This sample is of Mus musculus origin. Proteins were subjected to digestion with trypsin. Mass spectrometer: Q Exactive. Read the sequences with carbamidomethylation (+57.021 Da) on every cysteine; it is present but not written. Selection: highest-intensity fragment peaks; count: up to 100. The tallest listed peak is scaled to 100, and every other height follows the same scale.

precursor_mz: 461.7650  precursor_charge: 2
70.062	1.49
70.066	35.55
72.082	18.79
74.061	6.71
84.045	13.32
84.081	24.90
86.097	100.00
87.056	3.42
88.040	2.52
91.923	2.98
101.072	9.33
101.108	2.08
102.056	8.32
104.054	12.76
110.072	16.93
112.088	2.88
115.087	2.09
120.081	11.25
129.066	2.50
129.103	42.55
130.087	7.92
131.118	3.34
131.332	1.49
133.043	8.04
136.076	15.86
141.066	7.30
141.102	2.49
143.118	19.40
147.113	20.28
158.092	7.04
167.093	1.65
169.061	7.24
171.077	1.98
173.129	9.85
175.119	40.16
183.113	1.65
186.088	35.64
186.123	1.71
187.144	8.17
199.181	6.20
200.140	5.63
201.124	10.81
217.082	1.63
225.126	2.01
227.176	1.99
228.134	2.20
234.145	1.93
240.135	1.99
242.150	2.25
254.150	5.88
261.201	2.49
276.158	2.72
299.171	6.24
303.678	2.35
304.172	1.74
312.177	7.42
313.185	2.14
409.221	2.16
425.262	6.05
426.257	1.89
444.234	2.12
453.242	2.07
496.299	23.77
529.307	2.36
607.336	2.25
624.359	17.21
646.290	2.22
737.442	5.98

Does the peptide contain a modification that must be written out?
No.

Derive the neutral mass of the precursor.
(m/z − 1.00728) × 2 = 921.515 Da.

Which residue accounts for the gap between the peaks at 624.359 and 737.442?
The separation is 113.083, consistent with leucine or isoleucine (L/I) at residue mass 113.084.

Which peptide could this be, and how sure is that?
ANLQALHR
Probability correct: 0.99

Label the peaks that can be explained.
86.097 (imm. L/I), 175.119 (y1), 186.088 (b2), 496.299 (y4), 624.359 (y5), 110.072 (imm. H), 84.045 (imm. Q-NH3), 101.072 (imm. Q), 312.177 (y2), 169.061 (b2-NH3), 158.092 (a2), 299.171 (b3), 425.262 (y3), 737.442 (y6), 200.140 (int. NL-CO), 87.056 (imm. N), 112.088 (imm. R-NH3), 242.150 (int. LQ), 607.336 (y5-NH3), 228.134 (int. NL), 409.221 (b4-H2O), 313.185 (int. LQA), 304.172 (y5-NH3++)